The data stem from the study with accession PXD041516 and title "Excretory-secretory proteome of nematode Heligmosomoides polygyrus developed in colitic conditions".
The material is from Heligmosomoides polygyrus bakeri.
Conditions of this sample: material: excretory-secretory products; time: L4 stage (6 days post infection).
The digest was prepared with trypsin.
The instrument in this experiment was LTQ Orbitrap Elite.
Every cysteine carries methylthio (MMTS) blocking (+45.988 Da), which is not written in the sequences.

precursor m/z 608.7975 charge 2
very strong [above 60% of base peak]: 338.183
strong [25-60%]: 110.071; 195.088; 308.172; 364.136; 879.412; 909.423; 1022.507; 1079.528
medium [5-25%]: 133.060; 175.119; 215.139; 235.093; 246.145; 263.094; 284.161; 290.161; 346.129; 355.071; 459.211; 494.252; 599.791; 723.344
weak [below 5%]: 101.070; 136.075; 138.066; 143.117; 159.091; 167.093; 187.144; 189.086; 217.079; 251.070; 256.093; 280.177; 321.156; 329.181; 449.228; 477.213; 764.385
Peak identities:
175.12  y1
338.18  y2
723.34  y6
909.42  y7
1022.51  y8
1079.53  y9
195.09  b2
308.17  b3
494.25  b4
764.39  b7
879.41  b8
321.16  y2-NH3
290.16  b3-H2O
167.09  a2
280.18  a3
599.79  precursor-H2O²⁺
110.07  immonium H
136.08  immonium Y
159.09  immonium W
Candidates, best first:
#1 HGIWNGVDYR - 0.99
Molecular formula: C55H77N17O15; Precursor mass error: +1.6 ppm; Intensity explained: 79%